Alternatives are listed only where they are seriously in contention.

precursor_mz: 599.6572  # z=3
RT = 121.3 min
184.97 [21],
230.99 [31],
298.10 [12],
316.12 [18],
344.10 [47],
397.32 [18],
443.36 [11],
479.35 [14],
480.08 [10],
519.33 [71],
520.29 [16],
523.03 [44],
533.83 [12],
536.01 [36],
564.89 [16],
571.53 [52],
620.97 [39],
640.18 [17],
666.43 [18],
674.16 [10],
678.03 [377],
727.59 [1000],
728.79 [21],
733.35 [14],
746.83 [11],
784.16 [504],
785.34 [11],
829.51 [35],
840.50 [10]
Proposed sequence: DDIVNVALKYFPQFK
Posterior probability: 99%
Not ruled out: none found
Calculated monoisotopic mass: 1795.9509 Da
Error: -0.6 ppm
Backbone bonds with an ion: 9 of 14
From protein: Putative uncharacterized oxidoreductase C1773.04 (SPBC1773.04, O94563)
Protein's organism: Schizosaccharomyces pombe
Precursor neutral mass: 1795.950 Da
Annotation: y12 2+ = 727.59; y13 2+ = 784.16; y11 2+ = 678.03; y4 = 519.33; y9 2+ = 571.53; b3 = 344.10; y13 3+ = 523.03; y10 2+ = 620.97; y8 2+ = 536.01; y6 = 829.51; b2 = 230.99; y4 M+1 = 520.29; b8 = 840.50

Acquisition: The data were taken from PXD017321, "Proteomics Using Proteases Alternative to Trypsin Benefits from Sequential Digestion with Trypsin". Organism of origin: Schizosaccharomyces pombe OY26. MS instrument: LTQ Orbitrap Elite | fragmentation: CID. The fragment scans are low resolution (about ±0.5 m/z).